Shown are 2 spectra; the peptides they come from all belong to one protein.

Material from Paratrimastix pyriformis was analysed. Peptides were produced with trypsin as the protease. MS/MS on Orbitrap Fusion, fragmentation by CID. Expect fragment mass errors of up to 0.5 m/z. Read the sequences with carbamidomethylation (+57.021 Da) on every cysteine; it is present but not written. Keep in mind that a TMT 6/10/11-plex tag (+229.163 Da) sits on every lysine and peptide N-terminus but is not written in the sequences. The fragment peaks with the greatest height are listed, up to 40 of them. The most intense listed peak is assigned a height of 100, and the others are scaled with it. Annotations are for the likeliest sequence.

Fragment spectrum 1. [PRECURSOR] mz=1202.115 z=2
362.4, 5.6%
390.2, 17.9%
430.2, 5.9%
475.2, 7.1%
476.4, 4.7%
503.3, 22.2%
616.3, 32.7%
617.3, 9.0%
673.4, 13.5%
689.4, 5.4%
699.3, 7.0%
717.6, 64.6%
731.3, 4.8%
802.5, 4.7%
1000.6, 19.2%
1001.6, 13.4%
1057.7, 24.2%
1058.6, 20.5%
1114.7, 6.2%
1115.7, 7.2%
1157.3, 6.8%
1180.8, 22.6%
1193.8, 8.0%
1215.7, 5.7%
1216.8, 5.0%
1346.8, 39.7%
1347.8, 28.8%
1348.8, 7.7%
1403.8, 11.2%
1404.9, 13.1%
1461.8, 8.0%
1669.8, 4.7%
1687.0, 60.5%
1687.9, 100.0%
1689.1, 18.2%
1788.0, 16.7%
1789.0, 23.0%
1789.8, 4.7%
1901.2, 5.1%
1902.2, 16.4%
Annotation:
| m/z | ion |
|---|---|
| 430.2 | y(4) |
| 802.5 | y(8) |
| 1000.6 | y(10) +PT |
| 1114.7 | y(11) +N |
| 1215.7 | y(12) +T |
| 1346.8 | y(13) +M |
| 1461.8 | y(14) +D |
| 1687.0 | y(16) +PQ |
| 1788.0 | y(17) +T |
| 1901.2 | y(18) +L |
| 390.2 | b(1) +C |
| 503.3 | b(2) +I |
| 616.3 | b(3) +L |
| 717.6 | b(4) +T |
| 1057.7 | b(7) +PQD |
| 1403.8 | b(10) +MTN |
| 1669.8 | y(16)-NH3 |
| 362.4 | a(1) |
| 689.4 | a(4) |
| 617.3 | b(3) M+1 |
| 1001.6 | y(10) M+1 |
| 1058.6 | b(7) M+1 |
| 1216.8 | y(12) M+1 |
| 1347.8 | y(13) M+1 |
| 1789.0 | y(17) M+1 |
ID: CILTPQDMTNPTATAEAIAR (99%)

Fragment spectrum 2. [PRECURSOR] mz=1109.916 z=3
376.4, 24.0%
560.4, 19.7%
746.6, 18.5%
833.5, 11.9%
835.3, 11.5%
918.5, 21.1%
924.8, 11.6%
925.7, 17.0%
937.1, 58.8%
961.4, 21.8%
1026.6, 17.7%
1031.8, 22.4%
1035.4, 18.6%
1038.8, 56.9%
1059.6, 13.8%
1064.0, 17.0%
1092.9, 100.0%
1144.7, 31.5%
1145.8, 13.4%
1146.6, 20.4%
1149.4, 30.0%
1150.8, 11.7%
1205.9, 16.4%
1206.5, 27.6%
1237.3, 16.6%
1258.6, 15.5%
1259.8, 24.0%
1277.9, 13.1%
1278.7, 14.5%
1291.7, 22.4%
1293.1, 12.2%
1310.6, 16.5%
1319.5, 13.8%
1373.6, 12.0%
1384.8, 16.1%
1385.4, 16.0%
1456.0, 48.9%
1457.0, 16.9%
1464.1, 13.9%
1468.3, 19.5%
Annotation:
| m/z | ion |
|---|---|
| 376.4 | y(1) +K |
| 560.4 | y(3) +AI |
| 746.6 | y(5) +AD |
| 918.5 | y(7) +GD |
| 1031.8 | y(8) +L |
| 1144.7 | y(9) +I |
| 1259.8 | y(10) +D |
| 1456.0 | y(12) +PV |
| 1319.5 | y(23)(2+) |
| 925.7 | b(6) |
| 1038.8 | b(7) +L |
| 1206.5 | b(9) +PA |
| 1277.9 | b(10) +A |
| 937.1 | b(15)(2+) |
| 1035.4 | b(17)(2+) +PV |
| 1092.9 | b(18)(2+) +D |
| 1149.4 | b(19)(2+) +I |
| 1205.9 | b(20)(2+) +L |
| 1291.7 | b(22)(2+) +GD |
| 1384.8 | b(24)(2+) +AD |
| 1457.0 | y(12) M+1 |
ID: AEFNSFLPAAWSHANPVDILGDADAIK (99%)

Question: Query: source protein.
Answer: Acetyl-CoA synthetase (PAPYR_1269, A0ABQ8UX06).

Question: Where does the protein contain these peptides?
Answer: AEFNSFLPAAWSHANPVDILGDADAIK (466-492), CILTPQDMTNPTATAEAIAR (511-530).

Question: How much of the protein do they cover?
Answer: The peptides include 47 of the 862 residues of the protein (5%).